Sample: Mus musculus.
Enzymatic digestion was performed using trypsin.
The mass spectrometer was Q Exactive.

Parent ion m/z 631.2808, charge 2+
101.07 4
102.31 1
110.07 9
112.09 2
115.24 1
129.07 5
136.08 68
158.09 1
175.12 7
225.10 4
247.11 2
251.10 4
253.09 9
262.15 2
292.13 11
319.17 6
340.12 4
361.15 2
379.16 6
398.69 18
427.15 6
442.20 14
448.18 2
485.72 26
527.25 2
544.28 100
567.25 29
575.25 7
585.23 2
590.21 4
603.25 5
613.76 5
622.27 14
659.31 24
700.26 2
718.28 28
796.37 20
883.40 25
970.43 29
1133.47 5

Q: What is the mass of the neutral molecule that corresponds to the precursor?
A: The calculation (m/z − 1.00728) × 2 returns 1260.547 Da.

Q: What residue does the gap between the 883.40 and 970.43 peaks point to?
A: A gap of 87.03 fits serine (S), residue mass 87.03.

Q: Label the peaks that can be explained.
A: 175.12 = y1+ +R | 262.15 = y2+ +S | 319.17 = y3+ +G | 544.28 = y5+ +PQ | 659.31 = y6+ +D | 796.37 = y7+ +H | 398.69 = y7++ | 883.40 = y8+ +S | 442.20 = y8++ | 970.43 = y9+ +S | 485.72 = y9++ | 567.25 = y10++ +Y | 129.07 = b2+ +GA | 292.13 = b3+ +Y | 379.16 = b4+ +S | 603.25 = b6+ +SH | 718.28 = b7+ +D | 158.09 = y1-NH3+ | 527.25 = y5-NH3+ | 361.15 = b4-H2O+ | 448.18 = b5-H2O+ | 585.23 = b6-H2O+ | 700.26 = b7-H2O+ | 101.07 = a2+ | 622.27 = parent-H2O++ | 225.10 = int(SH) | 251.10 = int(YS) | 253.09 = int(HD) | 340.12 = int(SHD) | 427.15 = int(SSHD) | 110.07 = immonium H | 112.09 = immonium R-NH3 | 136.08 = immonium Y

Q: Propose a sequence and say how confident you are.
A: GAYSSHDPQGSR (prob. 99%)